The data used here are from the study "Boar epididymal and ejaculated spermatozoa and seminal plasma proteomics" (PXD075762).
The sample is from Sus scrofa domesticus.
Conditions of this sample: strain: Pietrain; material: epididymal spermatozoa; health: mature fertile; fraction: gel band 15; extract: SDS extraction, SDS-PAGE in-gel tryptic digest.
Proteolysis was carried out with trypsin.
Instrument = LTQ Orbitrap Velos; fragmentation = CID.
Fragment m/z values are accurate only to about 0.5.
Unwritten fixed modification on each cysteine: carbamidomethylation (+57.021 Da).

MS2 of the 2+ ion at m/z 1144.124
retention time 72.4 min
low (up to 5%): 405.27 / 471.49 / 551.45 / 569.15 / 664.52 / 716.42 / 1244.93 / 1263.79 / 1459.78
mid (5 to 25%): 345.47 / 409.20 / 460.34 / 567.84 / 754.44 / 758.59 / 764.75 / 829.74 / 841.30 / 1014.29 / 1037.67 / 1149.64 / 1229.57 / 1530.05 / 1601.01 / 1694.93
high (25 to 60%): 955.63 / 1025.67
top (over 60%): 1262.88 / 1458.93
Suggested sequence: FIPLSEAAPVPPIPNEQQLAR
ID confidence: 0.90
Elemental formula: C105H167N27O30; Calculated monoisotopic mass: 2286.2372 Da; Share of listed intensity explained: 70%; Cleavages seen: 7 of 20; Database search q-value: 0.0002; Neutral mass: 2286.233 Da; Residues the ladder does not order: F1-I2, P3-L4, S5-E6, P9-V10, P11-I13, P14-R21
Peaks accounted for:
  955.63 y8
  1262.88 y11
  1458.93 y13
  1530.05 y14
  1601.01 y15
  1014.29 y19(2+)
  471.49 b4
  758.59 b7
  829.74 b8
  1025.67 b10
  1244.93 y11-18
  1263.79 y11 isotope
  1459.78 y13 isotope